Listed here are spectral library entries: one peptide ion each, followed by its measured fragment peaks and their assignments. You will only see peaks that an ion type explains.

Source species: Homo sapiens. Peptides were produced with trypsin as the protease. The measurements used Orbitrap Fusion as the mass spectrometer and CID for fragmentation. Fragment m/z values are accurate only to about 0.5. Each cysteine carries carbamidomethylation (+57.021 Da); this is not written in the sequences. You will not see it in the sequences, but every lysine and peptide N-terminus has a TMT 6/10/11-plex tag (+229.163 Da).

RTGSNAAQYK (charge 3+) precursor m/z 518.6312
376.28 48 y1
377.16 12 y1+i
408.77 35 b6^2
444.30 57 b7^2
512.93 100 prec-18^3
539.36 72 y2
540.33 16 y2+i
667.40 49 y3
668.35 11 y3+i
738.43 16 y4
887.59 8 b7
Confidence: confident

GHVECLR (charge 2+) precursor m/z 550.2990
158.12 7 y1-17
175.15 26 y1
287.13 9 b1
288.23 4 y2
396.33 4 a2
406.89 34 b5^2
424.21 15 b2
448.23 37 y3
449.22 5 y3+i
495.33 5 a3
541.54 100 prec-18^2
560.30 19 y4-17
561.27 4 y4-17+i
577.31 11 y4
652.36 37 b4
653.40 9 b4+i
676.32 12 y5
677.32 5 y5+i
812.43 9 b5
813.42 14 y6
814.36 4 y6+i
897.50 7 a6
907.48 9 b6-18
908.47 7 b6-18+i
925.45 34 b6
926.52 16 b6+i
Confidence: fairly confident
Alternatives: QTTYTTR (doubtful)

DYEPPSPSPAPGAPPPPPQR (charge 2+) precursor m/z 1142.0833
345.23 11 b1
480.28 14 a2 or y4-17
497.38 4 y4
508.28 16 b2
509.40 3 b2+i
577.42 2 y5-17
594.33 11 y5
595.36 4 y5+i
609.32 20 a3
637.36 100 b3
638.37 26 b3+i
691.40 11 y6
692.39 4 y6+i
734.39 8 b4
735.38 3 b4+i
771.50 5 y7-17
772.42 2 y7-17+i
788.47 91 y7
789.46 34 y7+i
824.18 87 y17^2
831.44 6 b5
859.45 18 y8
860.49 9 y8+i
890.53 5 a6
900.44 6 b6-18
918.50 22 b6
919.46 10 b6+i
1013.62 37 y10
1014.57 18 y10+i
1074.61 2 a8
1102.52 10 b8
1103.53 6 b8+i
1181.70 23 y12
1182.66 15 y12+i
1252.61 2 b10-18
1270.60 18 b10
1271.59 13 b10+i
1365.74 31 y14
1366.75 25 y14+i
1424.74 4 b12
1425.73 4 b12+i
1452.74 10 y15
1453.76 8 y15+i
1467.75 4 a13
1477.85 4 b13-18
1478.67 3 b13-18+i
1495.77 59 b13
1496.79 41 b13+i
1549.86 12 y16
1550.86 10 y16+i
1592.69 7 b14
1593.76 4 b14+i
1628.87 3 y17-18
1646.90 84 y17
1647.92 84 y17+i
1757.92 2 y18-18
1759.05 2 y18-18+i
1775.87 4 y18
1776.91 5 y18+i
1938.99 5 y19
1940.04 4 y19+i
Confidence: confident

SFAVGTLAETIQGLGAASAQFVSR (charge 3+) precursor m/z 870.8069
262.22 9 y2
508.31 27 y4
603.92 9 b10^2
634.38 6 b4
636.42 20 y5
660.54 12 b11^2
707.45 23 y6
708.46 8 y6+i
753.09 100 b13^2
794.49 52 y7
795.43 15 y7+i
809.70 42 b14^2
838.21 35 b15^2
853.44 5 y17^2
865.56 11 y8
900.07 15 b17-18^2
905.50 13 b7
906.66 5 b7+i
909.33 49 b17^2
936.53 10 y9
943.71 11 b18-18^2
952.54 16 b18^2
976.60 9 b8
979.30 21 b19-18^2
989.18 7 y20^2
993.55 34 y10
994.58 17 y10+i
1105.71 13 b9
1106.67 9 y11
1125.88 27 b21^2
1163.67 16 y12
1175.09 16 b22^2
1206.72 6 b10
1301.80 6 b11-18
1319.78 7 b11
Confidence: confident

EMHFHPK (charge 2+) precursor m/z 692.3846
331.23 2 a1
359.18 11 b1
360.16 1 b1+i
376.34 11 y1
473.37 100 y2
474.26 17 y2+i
490.28 12 b2
491.25 2 b2+i
592.30 4 y3-18
593.22 1 y3-18+i
599.32 5 a3
610.42 16 y3
611.48 4 y3+i
627.30 21 b3
628.39 5 b3+i
683.40 14 prec-18^2
746.39 6 a4
757.42 10 y4
758.41 4 y4+i
774.40 27 b4
775.43 10 b4+i
883.44 14 a5
894.56 7 y5
895.72 2 y5+i
911.49 56 b5
912.39 24 b5+i
1025.53 7 y6
1026.59 4 y6+i
Confidence: confident